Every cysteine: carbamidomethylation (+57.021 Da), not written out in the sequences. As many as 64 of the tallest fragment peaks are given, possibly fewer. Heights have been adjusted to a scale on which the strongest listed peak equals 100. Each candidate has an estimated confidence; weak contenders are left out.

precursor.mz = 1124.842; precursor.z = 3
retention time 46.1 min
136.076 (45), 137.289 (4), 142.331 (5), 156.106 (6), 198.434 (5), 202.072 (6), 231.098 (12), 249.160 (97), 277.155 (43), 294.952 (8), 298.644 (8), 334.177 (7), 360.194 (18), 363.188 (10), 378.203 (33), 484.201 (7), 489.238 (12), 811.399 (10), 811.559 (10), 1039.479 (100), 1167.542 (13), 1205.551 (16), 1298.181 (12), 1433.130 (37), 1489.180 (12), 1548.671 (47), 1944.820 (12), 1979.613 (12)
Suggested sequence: YITEPEMVFEEHEVNEDIQPMTAFESEK at M+1
Reliability: fairly high, 90%
Modifications: none
Molecular formula: C148H219N33O53S2
Calculated mass: 3370.4897 Da
Intensity explained: 77%
From protein: G-rich sequence factor 1 (GRSF1, Q12849)
Location: 349-376
Species: Homo sapiens
Neutral mass: 3371.504 Da (M+1 peak)
Residues whose order the peaks leave open: Y1-I2, P5-I18, P20-E25, E27-K28
Peaks accounted for:
136.076 (45) (imm(Y)), 137.289 (4) (?), 142.331 (5) (?), 156.106 (6) (?), 198.434 (5) (?), 202.072 (6) (?), 231.098 (12) (int(TE)), 249.160 (97) (a2), 277.155 (43) (b2), 294.952 (8) (?), 298.644 (8) (?), 334.177 (7) (?), 360.194 (18) (b3-H2O), 363.188 (10) (y3), 378.203 (33) (b3), 484.201 (7) (?), 489.238 (12) (b4-H2O), 811.399 (10) (?), 811.559 (10) (?), 1039.479 (100) (y9), 1167.542 (13) (y10), 1205.551 (16) (?), 1298.181 (12) (?), 1433.130 (37) (y24^2), 1489.180 (12) (?), 1548.671 (47) (b26^2), 1944.820 (12) (?), 1979.613 (12) (?)

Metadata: Biological source: Homo sapiens. Cleavage enzyme: trypsin. Tandem mass spectra were obtained by HCD.